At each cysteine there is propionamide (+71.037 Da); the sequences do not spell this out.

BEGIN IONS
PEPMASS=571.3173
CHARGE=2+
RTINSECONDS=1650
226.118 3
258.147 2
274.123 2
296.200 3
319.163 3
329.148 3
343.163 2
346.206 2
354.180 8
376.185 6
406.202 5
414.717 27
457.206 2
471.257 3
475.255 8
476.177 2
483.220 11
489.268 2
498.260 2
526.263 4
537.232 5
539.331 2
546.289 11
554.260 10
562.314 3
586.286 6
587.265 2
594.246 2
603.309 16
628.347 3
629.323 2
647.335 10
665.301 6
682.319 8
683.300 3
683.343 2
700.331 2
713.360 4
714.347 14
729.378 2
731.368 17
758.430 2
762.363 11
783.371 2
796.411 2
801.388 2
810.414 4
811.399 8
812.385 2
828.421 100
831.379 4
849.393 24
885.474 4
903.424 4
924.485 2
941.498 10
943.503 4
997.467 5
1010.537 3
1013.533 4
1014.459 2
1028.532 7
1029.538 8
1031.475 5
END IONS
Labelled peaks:
346.206 → y3
475.255 → y4
603.309 → y5
731.368 → y6
828.421 → y7
414.717 → y7(2+)
941.498 → y8
471.257 → y8(2+)
1028.532 → y9
796.411 → b7
258.147 → y2-17
586.286 → y5-17
713.360 → y6-18
714.347 → y6-17
810.414 → y7-18
811.399 → y7-17
406.202 → y7-17(2+)
924.485 → y8-17
1010.537 → y9-18
296.200 → b3-18
562.314 → prec-18(2+)
226.118 → int. PQ
329.148 → int. QEA
354.180 → int. PQQ
457.206 → int. QQEA
483.220 → int. PQQE
554.260 → int. PQQEA
682.319 → int. PQQEAQ
1029.538 → y9 isotope
Call: LSLPQQEAQK - firm
Chemical formula: C49H84N14O17; Error: +5.4 ppm; Matched intensity: 67%; Bonds covered: 7 of 9; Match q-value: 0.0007; Source protein: AP-2 complex subunit alpha-1 (AP2A1, O95782); Neutral mass: 1140.620 Da; Termini: one end was not made by the enzyme

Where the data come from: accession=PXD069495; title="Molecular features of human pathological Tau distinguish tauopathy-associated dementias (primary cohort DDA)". The sample was prepared from Homo sapiens. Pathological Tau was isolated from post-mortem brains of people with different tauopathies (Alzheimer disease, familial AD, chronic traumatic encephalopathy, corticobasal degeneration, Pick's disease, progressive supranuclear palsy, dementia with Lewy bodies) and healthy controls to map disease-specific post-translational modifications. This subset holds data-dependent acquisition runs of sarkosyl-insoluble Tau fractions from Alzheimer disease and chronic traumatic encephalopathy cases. Recorded for this sample: material: cerebral cortex; clinical group: chronic traumatic encephalopathy; extract: sarkosyl-insoluble fraction. Protein cleavage by trypsin. The data come from timsTOF Pro.